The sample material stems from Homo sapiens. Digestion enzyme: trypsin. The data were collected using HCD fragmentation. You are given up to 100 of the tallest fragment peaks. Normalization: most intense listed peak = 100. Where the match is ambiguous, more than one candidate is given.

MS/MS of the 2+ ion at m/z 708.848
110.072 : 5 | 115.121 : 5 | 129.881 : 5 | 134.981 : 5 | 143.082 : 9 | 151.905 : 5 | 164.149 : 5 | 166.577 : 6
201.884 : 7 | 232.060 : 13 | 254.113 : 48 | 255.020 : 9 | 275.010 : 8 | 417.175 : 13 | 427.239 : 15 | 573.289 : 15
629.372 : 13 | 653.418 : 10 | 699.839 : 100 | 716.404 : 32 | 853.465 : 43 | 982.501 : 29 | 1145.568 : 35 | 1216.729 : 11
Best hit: [Acetyl]-TQYEHSVQINR 0.99
Formula: C60H93N19O21; Calculated mass: 1415.6793 Da; Intensity explained: 78%; Bond coverage: 5 of 10; Protein match: SEC14-like protein 3 (SEC14L3, Q9UDX4); Measured neutral mass: 1415.681 Da; Residues whose order the peaks leave open: T1-Q2, V7-R11
Interpreted peaks:
H immonium 110.07
b(2)-18 254.11
b(3)-18 417.18
y(7)(2+) 427.24
y(9)(2+) 573.29
y(5) 629.37
p-18(2+) 699.84
y(6) 716.40
y(7) 853.47
y(8) 982.50
y(9) 1145.57